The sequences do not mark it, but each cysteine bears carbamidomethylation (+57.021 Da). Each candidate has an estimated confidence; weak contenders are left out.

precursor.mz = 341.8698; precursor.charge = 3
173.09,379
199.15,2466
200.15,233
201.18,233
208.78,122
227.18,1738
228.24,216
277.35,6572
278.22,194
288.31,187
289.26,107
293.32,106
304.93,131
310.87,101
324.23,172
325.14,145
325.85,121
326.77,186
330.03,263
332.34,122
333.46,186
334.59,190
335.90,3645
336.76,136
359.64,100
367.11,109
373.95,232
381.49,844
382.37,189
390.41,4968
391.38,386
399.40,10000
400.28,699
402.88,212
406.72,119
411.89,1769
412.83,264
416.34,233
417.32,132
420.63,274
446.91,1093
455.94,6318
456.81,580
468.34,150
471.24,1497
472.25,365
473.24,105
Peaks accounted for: 416.34 [y3 +KLR] | 277.35 [y4^2 +H] | 399.40 [y6^2 +ED] | 455.94 [y7^2 +L] | 227.18 [b2 +LL] | 471.24 [b4 +ED] | 446.91 [y7-H2O^2] | 199.15 [a2] | 335.90 [p-H2O^3] | 472.25 [b4 isotope]
Peptide: LLEDHKLR
P(correct): 99%
Calculated monoisotopic mass: 1022.5873 Da
Precursor mass error: +0.3 ppm
Intensity explained: 70%
Bonds covered: 4 of 7
Species: Magallana gigas
Measured neutral mass: 1022.588 Da

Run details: Source organism: Magallana gigas. Conditions of this sample: material: gill mitochondria; extract: phosphoprotein-enriched mitochondrial proteins. Cleaved with trypsin. MS2 resolution: low (0.5 m/z tolerance).